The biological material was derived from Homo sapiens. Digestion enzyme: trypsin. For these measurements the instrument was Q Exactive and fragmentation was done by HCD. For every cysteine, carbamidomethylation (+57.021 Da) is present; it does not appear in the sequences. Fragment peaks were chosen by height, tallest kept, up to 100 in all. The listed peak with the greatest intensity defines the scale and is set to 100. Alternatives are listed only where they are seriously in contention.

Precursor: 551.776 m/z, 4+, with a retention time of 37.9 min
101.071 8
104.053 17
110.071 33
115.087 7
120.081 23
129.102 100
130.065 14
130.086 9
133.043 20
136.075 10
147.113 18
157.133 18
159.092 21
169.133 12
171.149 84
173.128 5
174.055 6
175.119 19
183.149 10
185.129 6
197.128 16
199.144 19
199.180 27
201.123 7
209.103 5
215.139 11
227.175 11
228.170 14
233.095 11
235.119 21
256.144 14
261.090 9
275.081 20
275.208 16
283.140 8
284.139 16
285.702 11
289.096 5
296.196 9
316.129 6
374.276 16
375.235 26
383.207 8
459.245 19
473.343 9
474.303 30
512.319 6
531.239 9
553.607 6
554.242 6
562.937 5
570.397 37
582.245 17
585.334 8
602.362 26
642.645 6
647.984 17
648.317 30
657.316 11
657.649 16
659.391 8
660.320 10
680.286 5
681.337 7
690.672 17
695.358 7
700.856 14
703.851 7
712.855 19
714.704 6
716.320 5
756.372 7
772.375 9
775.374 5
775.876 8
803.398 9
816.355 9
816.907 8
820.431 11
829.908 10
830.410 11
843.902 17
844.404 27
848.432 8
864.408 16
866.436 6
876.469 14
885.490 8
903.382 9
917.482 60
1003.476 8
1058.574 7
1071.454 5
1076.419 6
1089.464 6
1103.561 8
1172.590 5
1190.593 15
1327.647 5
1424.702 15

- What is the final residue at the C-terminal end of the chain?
  Arginine, i.e. R.

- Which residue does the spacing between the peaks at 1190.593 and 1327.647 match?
  Gap: 137.054 | Match: histidine (H) | Residue mass: 137.059

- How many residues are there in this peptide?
  A total of 19 residues.

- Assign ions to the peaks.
  175.119 is y1 +R, 375.235 is y3 +SL, 474.303 is y4 +V, 602.362 is y5 +Q, 820.431 is y6 +W(+31.99), 917.482 is y7 +P, 459.245 is y7(2+), 1103.561 is y8 +W, 1190.593 is y9 +S, 1327.647 is y10 +H, 1424.702 is y11 +P, 712.855 is y11(2+), 816.907 is y13(2+) +AH, 866.436 is y14(2+) +V, 1003.476 is y17(2+) +GGC, 199.144 is b2 +VV, 585.334 is y5-17, 803.398 is y6-17, 1172.590 is y9-18, 703.851 is y11-18(2+), 772.375 is y12-18(2+), 171.149 is a2, 228.170 is a3, 275.081 is internal-GGC, 101.071 is Imm-Q, 110.071 is Imm-H, 133.043 is Imm-C(cam), 159.092 is Imm-W

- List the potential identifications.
  VVGGCVAHPHSWPW(+31.99)QVSLR (90%)

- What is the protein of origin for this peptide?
  Plasminogen (PLG, P00747), residues 581 to 599.

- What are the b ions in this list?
  b2.

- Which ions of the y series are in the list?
  y1, y3, y4, y5, y6, y7, y8, y9, y10, y11, y13, y14 and y17.

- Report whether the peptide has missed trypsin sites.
  No missed sites.